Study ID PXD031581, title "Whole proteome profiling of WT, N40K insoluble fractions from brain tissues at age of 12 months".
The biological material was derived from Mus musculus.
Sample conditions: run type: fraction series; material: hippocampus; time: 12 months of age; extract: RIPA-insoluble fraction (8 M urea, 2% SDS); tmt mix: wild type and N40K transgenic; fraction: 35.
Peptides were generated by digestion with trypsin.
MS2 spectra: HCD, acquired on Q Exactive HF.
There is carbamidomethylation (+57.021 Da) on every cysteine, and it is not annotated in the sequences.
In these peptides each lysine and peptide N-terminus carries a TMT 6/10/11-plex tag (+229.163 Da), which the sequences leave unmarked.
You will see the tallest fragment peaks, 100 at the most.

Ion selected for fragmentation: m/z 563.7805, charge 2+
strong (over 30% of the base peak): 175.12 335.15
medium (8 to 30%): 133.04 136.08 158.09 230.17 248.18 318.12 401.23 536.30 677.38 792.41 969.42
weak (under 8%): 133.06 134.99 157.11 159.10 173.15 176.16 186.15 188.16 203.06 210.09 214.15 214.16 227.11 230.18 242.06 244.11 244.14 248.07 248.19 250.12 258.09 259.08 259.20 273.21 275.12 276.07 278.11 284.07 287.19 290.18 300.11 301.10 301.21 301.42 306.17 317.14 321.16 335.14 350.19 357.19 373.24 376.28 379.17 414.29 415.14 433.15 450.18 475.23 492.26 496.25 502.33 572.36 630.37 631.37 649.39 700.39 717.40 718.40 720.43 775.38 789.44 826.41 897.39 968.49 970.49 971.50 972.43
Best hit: GNYLDCR
Reliability: very likely
Competing matches: -
Formula: C44[13C]4H76N13[15N]O15S; Intensity explained: 64%; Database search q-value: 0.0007; From protein: Serine protease 23 (Prss23, Q9D6X6); Measured neutral mass: 1125.546 Da; Residues the ladder does not order: Y3-L4
Fragment annotation: 133.04 immonium C(cam); 136.08 immonium Y; 157.11 y1-H2O; 158.09 y1-NH3; 175.12 y1; 230.17 intact tag; 248.07 int DC-CO; 250.12 int NY-CO; 259.20 a1; 276.07 int DC; 278.11 int NY; 287.19 b1; 317.14 y2-H2O; 318.12 y2-NH3; 335.15 y2; 373.24 a2; 401.23 b2; 433.15 y3-NH3; 450.18 y3; 536.30 a3; 649.39 a4; 677.38 b4; 775.38 b5-NH3; 792.41 b5